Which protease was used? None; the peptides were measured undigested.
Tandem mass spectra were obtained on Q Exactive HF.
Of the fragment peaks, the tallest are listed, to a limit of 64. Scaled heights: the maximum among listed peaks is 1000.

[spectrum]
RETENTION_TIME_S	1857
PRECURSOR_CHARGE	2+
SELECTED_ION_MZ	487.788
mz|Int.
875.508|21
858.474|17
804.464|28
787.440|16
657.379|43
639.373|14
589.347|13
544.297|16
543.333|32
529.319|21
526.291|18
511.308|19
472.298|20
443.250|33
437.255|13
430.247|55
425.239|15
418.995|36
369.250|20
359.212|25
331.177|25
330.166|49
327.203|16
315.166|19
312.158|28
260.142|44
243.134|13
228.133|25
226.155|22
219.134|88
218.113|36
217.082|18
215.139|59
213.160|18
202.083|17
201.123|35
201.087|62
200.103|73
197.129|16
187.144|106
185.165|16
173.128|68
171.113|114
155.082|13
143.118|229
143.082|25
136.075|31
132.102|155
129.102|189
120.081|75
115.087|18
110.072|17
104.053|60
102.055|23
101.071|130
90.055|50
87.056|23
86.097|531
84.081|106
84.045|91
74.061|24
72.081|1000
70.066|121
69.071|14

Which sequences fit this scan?
* VAMKVLNSI (0.99)

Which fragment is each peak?
72.08 → Imm-V
86.10 → Imm-L/I
143.12 → a2
132.10 → y1
171.11 → b2
84.08 → Imm-K-NH3
219.13 → y2
104.05 → Imm-M
430.25 → b4
260.14 → internal MK
201.12 → y2-H2O
804.46 → y7
331.18 → internal AMK
228.13 → internal LN
359.21 → internal MKV
87.06 → Imm-N
529.32 → b5
875.51 → y8
472.30 → internal MKVL
315.17 → y3-H2O
511.31 → b5-H2O
213.16 → internal VL
858.47 → y8-NH3
202.08 → internal NS
327.20 → internal VLN
787.44 → y7-NH3
185.17 → internal VL-CO

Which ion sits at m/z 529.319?
The ion b5 gives the peak at m/z 529.319; it corresponds to the first 5 residues (VAMKV), charge 1+.

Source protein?
Regulatory-associated protein of mTOR (RPTOR, Q8N122), residues 829 to 837.